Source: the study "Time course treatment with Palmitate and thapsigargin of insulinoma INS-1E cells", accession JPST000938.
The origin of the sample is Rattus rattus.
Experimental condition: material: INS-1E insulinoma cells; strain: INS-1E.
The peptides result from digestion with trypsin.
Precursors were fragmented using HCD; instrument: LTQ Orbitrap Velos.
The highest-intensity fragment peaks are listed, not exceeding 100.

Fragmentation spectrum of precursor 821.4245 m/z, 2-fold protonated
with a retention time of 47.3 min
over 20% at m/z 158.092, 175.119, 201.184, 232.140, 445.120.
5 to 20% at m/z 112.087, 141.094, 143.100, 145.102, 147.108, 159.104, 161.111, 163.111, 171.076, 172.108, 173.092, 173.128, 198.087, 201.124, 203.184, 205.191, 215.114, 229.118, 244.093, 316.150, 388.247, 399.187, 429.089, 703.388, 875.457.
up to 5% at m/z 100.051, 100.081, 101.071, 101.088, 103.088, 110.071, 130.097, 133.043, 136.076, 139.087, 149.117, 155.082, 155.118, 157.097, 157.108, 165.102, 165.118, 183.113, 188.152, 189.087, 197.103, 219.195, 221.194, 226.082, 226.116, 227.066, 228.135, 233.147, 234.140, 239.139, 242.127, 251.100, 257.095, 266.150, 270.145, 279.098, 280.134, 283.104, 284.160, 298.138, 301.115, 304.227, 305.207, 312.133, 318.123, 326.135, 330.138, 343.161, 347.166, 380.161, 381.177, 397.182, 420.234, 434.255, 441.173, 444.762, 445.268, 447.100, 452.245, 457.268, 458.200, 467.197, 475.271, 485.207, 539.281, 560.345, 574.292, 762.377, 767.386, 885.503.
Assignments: 101.071 imm(Q); 112.087 imm(R-NH3); 157.108 y1-H2O+; 158.092 y1-NH3+; 175.119 y1+; 215.114 y2-NH3+; 232.140 y2+; 233.147 y2+ M+1; 298.138 SLD-H2O internal; 301.115 QDG internal; 305.207 tag ion; 316.150 SLD internal; 330.138 y3-NH3+; 343.161 VQD internal; 347.166 y3+; 452.245 b1+; 458.200 y4-NH3+; 539.281 b2+; 574.292 y5+; 703.388 b4-CH4SO+; 762.377 y7+; 767.386 b4+; 875.457 y8+
ID: (itraq8)-M(ox)SLDISTVQDGR
Match confidence: firm
Alternatives: none
Modified residues: an iTRAQ 8-plex tag on the N-terminus and oxidation on M1 | Elemental formula: C60[13C]7H116N19[15N]O25S | Calculated mass: 1640.8346 Da | Precursor mass error: -0.1 ppm | Cleavages seen: 8 of 11 | Measured neutral mass: 1640.834 Da | Residues the ladder does not order: L3-D4, S6-T7, V8-Q9